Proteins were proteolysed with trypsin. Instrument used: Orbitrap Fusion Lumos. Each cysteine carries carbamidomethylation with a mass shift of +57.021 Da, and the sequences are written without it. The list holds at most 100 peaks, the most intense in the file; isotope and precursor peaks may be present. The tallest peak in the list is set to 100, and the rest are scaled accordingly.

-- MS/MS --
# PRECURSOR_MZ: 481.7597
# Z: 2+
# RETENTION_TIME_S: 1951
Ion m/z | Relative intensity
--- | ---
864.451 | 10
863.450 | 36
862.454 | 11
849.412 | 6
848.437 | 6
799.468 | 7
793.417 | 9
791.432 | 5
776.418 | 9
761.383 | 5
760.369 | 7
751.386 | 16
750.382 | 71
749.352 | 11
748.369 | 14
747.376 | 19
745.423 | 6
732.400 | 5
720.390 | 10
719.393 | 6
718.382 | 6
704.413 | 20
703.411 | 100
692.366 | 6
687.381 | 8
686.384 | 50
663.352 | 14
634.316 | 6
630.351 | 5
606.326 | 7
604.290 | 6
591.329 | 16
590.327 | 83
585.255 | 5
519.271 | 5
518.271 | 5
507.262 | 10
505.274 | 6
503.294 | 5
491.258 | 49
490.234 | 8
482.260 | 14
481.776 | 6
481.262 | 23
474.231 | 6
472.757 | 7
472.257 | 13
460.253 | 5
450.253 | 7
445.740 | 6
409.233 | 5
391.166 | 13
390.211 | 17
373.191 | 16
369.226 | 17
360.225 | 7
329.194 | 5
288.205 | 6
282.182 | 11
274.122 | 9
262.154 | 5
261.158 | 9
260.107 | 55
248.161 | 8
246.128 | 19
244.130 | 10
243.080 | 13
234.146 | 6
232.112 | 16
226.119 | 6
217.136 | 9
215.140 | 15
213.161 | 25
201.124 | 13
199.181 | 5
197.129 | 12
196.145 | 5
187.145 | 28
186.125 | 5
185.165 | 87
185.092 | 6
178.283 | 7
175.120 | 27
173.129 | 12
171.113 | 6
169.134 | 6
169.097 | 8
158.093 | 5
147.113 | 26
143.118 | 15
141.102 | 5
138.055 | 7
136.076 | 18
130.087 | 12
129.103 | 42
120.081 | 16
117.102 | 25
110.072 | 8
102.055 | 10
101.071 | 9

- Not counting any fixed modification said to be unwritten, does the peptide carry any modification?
  Negative.

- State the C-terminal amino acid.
  Arginine (R).

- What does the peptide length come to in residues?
  9 residues.

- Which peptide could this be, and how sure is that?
  1. VCIVTGASR	very high

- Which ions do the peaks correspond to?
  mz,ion
158.09,y(1)-NH3
175.12,y(1)
232.11,a(2)
260.11,b(2)
262.15,y(2)
373.19,b(3)
390.21,y(4)
472.26,b(4)
474.23,y(5)-NH3
491.26,y(5)
590.33,y(6)
591.33,y(6) M+1
686.38,y(7)-NH3
687.38,y(7)-NH3 M+1
703.41,y(7)
704.41,y(7) M+1
863.45,y(8)
864.45,y(8) M+1

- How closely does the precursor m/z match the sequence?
  Against the calculated m/z of 481.7580, the error is +3.5 ppm.

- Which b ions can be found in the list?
  b2, b3 and b4.

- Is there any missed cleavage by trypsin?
  No, none.